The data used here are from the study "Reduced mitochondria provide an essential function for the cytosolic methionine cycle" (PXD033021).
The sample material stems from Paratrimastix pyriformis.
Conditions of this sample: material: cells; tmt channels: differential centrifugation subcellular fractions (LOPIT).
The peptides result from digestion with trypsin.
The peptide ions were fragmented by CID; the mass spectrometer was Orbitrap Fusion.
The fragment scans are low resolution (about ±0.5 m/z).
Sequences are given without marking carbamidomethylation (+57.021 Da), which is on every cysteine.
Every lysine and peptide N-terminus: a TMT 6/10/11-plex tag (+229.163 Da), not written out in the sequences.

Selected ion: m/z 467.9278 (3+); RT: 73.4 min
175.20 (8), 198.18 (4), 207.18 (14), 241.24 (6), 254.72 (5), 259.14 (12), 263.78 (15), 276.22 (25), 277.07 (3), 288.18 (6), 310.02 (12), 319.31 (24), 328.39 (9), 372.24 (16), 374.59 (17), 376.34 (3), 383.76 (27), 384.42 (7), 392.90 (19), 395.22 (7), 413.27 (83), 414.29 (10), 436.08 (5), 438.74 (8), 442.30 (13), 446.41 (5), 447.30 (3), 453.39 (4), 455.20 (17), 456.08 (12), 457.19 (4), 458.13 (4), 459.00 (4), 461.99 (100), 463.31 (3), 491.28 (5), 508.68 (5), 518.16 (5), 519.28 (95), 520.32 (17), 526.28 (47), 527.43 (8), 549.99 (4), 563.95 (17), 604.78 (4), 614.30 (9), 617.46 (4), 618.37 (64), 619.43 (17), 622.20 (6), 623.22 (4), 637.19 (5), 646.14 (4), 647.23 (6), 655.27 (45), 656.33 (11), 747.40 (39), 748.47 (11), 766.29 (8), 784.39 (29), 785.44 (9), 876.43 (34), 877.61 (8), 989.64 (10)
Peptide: AAFVEELHTR
P(correct): 99%
Modified residues: only the fixed ones; Chemical formula: C60[13C]4H101N16[15N]O18; Monoisotopic mass: 1400.7615 Da; Mass error: +0.0 ppm; Cleavages seen: 8 of 9; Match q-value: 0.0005; Protein match: Maltase (PAPYR_2976, A0ABQ8UVG1); Residues: 327-336; Organism: Paratrimastix pyriformis; Measured neutral mass: 1400.762 Da; Peptide ends: one end was not made by the enzyme
Peak annotations:
m/z 175.20: y_1
m/z 207.18: y_3²⁺
m/z 259.14: y_2-NH3
m/z 263.78: y_4²⁺
m/z 276.22: y_2
m/z 319.31: y_5-H2O²⁺
m/z 328.39: y_5²⁺
m/z 372.24: b_2
m/z 374.59: b_5²⁺
m/z 383.76: y_6-H2O²⁺
m/z 392.90: y_6²⁺
m/z 395.22: y_3-H2O
m/z 413.27: y_3
m/z 414.29: y_3 13C
m/z 438.74: b_6²⁺
m/z 442.30: y_7²⁺
m/z 461.99: precursor-H2O³⁺
m/z 491.28: a_3
m/z 519.28: b_3
m/z 520.32: b_3 13C
m/z 526.28: y_4
m/z 527.43: y_4 13C
m/z 563.95: b_8²⁺
m/z 614.30: b_9²⁺
m/z 618.37: b_4
m/z 619.43: b_4 13C
m/z 655.27: y_5
m/z 656.33: y_5 13C
m/z 747.40: b_5
m/z 748.47: b_5 13C
m/z 784.39: y_6
m/z 785.44: y_6 13C
m/z 876.43: b_6
m/z 877.61: b_6 13C
m/z 989.64: b_7